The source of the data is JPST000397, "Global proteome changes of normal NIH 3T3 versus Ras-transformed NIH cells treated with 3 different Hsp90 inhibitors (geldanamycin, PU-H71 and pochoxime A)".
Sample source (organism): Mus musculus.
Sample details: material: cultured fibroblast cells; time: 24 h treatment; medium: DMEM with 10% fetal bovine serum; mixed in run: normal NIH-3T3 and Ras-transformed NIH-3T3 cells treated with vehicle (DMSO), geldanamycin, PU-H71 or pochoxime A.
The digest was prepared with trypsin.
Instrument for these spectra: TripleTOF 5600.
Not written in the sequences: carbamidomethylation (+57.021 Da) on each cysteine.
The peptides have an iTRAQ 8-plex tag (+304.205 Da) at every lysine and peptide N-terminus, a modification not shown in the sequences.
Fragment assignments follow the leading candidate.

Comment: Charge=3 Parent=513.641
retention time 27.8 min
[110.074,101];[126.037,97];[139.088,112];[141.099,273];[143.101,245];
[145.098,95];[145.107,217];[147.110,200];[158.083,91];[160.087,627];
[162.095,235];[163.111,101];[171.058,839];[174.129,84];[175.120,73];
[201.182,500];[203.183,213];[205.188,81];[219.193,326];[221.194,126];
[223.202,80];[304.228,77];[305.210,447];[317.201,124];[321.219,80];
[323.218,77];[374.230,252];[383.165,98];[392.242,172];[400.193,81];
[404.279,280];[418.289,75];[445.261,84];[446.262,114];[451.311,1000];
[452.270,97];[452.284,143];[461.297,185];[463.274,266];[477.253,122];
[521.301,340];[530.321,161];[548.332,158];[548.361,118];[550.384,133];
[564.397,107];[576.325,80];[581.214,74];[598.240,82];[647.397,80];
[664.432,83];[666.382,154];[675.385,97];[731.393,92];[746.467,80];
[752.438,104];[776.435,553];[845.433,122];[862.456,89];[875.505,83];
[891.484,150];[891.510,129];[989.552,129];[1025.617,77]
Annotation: 451.31 y1 +K, 550.38 y2 +V, 664.43 y3 +N, 404.28 b1 +V, 461.30 b2 +G, 548.33 b3 +S, 776.44 b5 +LD, 875.51 b6 +V, 989.55 b7 +N, 647.40 y3-NH3, 746.47 y4-NH3, 530.32 b3-H2O, 305.21 cleaved tag
Candidate: VGSLDVNVK
Confidence: fairly high, 90%
Chemical formula: C54[13C]14H119N17[15N]2O20
Calculated monoisotopic mass: 1537.9289 Da
Bonds covered: 7 of 8
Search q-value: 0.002
Protein match: AHNAK nucleoprotein (Ahnak, E9Q616)
Residues the ladder does not order: L4-D5